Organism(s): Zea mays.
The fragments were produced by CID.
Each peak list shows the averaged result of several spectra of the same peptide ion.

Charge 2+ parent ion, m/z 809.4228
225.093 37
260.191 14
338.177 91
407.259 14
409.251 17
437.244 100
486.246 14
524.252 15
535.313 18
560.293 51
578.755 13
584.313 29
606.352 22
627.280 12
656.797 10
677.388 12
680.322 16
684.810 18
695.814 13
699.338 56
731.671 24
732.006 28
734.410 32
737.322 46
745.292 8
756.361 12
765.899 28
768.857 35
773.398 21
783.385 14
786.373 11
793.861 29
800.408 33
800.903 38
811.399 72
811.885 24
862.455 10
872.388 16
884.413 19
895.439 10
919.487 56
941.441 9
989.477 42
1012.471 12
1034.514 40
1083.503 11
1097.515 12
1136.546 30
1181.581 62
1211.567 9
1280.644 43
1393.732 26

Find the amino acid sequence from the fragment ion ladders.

With m/z 809.4228 and charge 2+, the precursor has a neutral mass of 1616.831 Da.

Stepping through the y ions from the C-terminus, beginning from water plus a proton (19.018):
y2 260.191: +241.173 = possibly K + L/I (order not shown)
y3 407.259: +147.068 = F
y4 535.313: +128.054 = Q
y5 606.352: +71.039 = A
y6 677.388: +71.036 = A
y7 734.410: +57.022 = G
y8 862.455: +128.045 = Q
y9 919.487: +57.032 = G
y10 1034.514: +115.027 = D
y11 1181.581: +147.067 = F
y12 1280.644: +99.063 = V
y13 1393.732: +113.088 = L/I
Remainder from the last y ion to MH+: 224.11 = possibly H + S (order not shown)

Starting from a proton (1.007), the b series reads from the N-terminus:
b2 225.093: +224.086 = possibly H + S (order not shown)
b3 338.177: +113.084 = L/I
b4 437.244: +99.067 = V
b5 584.313: +147.069 = F
b6 699.338: +115.025 = D
b7 756.361: +57.023 = G
b8 884.413: +128.052 = Q
b9 941.441: +57.028 = G
b10 1012.471: +71.030 = A
b11 1083.503: +71.032 = A
b12 1211.567: +128.064 = Q
From the last b ion to the whole peptide (MH+ - H2O): 388.26 = unidentified residues

Together the steps give <gap 224.086>LVFDGQGAAQF<gap 241.173>, with each open stretch written as its mass. Read L as L or I.

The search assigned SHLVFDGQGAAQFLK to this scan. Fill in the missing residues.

SH weighs 224.091, for the gap of 224.086.
LK weighs 241.179, for the gap of 241.173.
Calculated mass 1616.831 Da; observed 1616.831 Da.

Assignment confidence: almost certain, 99%
Matched peaks: 260.191 y2, 407.259 y3, 535.313 y4, 606.352 y5, 677.388 y6, 734.410 y7, 862.455 y8, 919.487 y9, 1034.514 y10, 1181.581 y11, 1280.644 y12, 1393.732 y13, 765.899 y14^2, 225.093 b2, 338.177 b3, 437.244 b4, 584.313 b5, 699.338 b6, 756.361 b7, 884.413 b8, 941.441 b9, 1012.471 b10, 1083.503 b11, 1211.567 b12, 409.251 a4, 800.408 precursor-H2O^2, 800.903 precursor-NH3^2